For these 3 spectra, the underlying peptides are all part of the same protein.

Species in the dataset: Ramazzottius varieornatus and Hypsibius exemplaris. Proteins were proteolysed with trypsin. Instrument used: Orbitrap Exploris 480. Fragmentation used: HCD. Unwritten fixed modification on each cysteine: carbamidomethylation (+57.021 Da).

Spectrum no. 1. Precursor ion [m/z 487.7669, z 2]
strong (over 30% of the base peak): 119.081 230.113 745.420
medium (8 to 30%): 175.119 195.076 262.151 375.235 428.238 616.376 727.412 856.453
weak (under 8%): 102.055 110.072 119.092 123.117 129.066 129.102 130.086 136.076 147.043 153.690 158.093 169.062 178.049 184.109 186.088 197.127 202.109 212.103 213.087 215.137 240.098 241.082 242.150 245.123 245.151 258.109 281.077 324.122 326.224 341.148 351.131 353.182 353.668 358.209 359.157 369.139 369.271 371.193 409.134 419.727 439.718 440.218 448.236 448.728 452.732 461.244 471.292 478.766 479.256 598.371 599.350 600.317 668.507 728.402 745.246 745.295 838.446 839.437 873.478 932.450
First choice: TQEQLLSR, probability 0.99
Peak annotations:
ion	m/z
y1	175.119
y2	262.151
y3	375.235
y5	616.376
y6	745.420
y7	873.478
b2	230.113
b3	359.157
y1-NH3	158.093
y2-NH3	245.123
y3-NH3	358.209
y4-NH3	471.292
y5-H2O	598.371
y5-NH3	599.350
y6-H2O	727.412
y7-NH3	856.453
y7-H2O^2	428.238
b2-H2O	212.103
b2-NH3	213.087
b3-H2O	341.148
precursor-H2O^2	478.766
precursor-NH3^2	479.256
int(QE-H2O)	240.098
int(QL)	242.150
int(QE)	258.109
int(EQL-H2O)	353.182
int(EQL)	371.193
immonium E	102.055

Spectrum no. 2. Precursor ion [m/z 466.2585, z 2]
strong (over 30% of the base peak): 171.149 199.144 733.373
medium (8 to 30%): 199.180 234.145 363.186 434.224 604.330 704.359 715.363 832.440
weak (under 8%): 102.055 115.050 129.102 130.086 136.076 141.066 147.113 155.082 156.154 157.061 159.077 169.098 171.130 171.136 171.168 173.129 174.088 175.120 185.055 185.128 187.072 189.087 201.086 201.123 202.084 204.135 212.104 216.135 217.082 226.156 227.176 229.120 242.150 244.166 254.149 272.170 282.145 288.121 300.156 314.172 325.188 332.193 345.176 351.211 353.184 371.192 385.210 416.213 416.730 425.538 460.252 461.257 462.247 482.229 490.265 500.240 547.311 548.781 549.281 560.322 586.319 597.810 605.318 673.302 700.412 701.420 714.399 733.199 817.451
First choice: VVEGIAESK, probability 0.99
Peak annotations:
ion	m/z
y1	147.113
y2	234.145
y3	363.186
y4	434.224
y5	547.311
y6	604.330
y7	733.373
y8	832.440
b2	199.144
b4	385.210
y1-H2O	129.102
y1-NH3	130.086
y2-H2O	216.135
y3-H2O	345.176
y4-H2O	416.213
y6-H2O	586.319
y7-H2O	715.363
a2	171.149
int(EG-CO)	159.077
int(IA)	185.128
int(EG)	187.072
int(ES-CO)	189.087
int(AE)	201.086
int(VE-CO)	201.123
int(ES)	217.082
int(VE)	229.120
int(GIA)	242.150
int(EGI-H2O)	282.145
int(AES)	288.121
int(EGI)	300.156
int(IAE)	314.172
int(EGIA)	371.192
immonium E	102.055

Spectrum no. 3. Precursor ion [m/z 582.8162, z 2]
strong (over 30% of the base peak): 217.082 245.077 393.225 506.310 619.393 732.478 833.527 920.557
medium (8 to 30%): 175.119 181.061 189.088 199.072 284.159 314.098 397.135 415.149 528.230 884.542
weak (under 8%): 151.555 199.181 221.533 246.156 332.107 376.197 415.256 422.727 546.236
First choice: DESTLILFAR, probability 0.99
Peak annotations:
ion	m/z
y1	175.119
y2	246.156
y3	393.225
y4	506.310
y5	619.393
y6	732.478
y7	833.527
y8	920.557
b2	245.077
b3	332.107
b5	546.236
y3-NH3	376.197
b3-H2O	314.098
b4-H2O	415.149
b5-H2O	528.230
a2	217.082
int(ST)	189.088
int(STLI)	415.256

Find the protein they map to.
SMP-LTD domain-containing protein (RvY_13997-1, A0A1D1VRK0, Ramazzottius varieornatus).

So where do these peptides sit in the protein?
TQEQLLSR (29-36), DESTLILFAR (221-230), VVEGIAESK (426-434).

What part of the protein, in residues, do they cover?
27 of 561 residues, which is 5%.